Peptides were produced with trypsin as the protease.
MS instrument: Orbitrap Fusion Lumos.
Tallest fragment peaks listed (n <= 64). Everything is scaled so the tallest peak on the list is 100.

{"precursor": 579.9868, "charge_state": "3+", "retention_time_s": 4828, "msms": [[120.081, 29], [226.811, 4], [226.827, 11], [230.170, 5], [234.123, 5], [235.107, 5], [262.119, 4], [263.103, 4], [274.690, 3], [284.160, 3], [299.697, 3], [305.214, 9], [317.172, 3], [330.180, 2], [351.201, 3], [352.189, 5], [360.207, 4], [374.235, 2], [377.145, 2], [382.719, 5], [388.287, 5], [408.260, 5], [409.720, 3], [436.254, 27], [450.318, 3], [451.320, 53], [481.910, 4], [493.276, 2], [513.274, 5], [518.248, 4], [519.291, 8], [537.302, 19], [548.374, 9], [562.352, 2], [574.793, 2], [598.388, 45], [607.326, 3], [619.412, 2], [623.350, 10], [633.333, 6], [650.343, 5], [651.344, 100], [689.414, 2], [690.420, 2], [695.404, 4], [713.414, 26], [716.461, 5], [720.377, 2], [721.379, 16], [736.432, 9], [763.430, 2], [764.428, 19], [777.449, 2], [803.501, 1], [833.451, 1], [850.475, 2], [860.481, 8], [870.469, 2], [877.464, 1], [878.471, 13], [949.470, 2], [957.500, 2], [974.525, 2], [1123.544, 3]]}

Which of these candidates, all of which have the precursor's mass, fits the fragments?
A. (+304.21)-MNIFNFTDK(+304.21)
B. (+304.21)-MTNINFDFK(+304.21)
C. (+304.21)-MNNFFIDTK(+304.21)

Result: B, (+304.21)-MTNINFDFK(+304.21). Counting the matched b and y ions gives 2 for A, 11 for B and 2 for C.

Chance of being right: 99%
Annotation: 651.344 [b3] | 451.320 [y1] | 598.388 [y2] | 120.081 [imm F] | 436.254 [b1] | 713.414 [y3] | 537.302 [b2] | 764.428 [b4] | 878.471 [b5] | 623.350 [a3] | 305.214 [cleaved tag] | 736.432 [a4] | 860.481 [y4] | 519.291 [b2-H2O] | 633.333 [b3-H2O] | 408.260 [a1] | 234.123 [internal NF-CO] | 235.107 [internal FD-CO] | 263.103 [internal FD] | 262.119 [internal NF] | 695.404 [y3-H2O] | 1123.544 [b7-NH3] | 299.697 [y2²⁺] | 974.525 [y5] | 377.145 [internal NFD] | 850.475 [a5] | 957.500 [y5-NH3]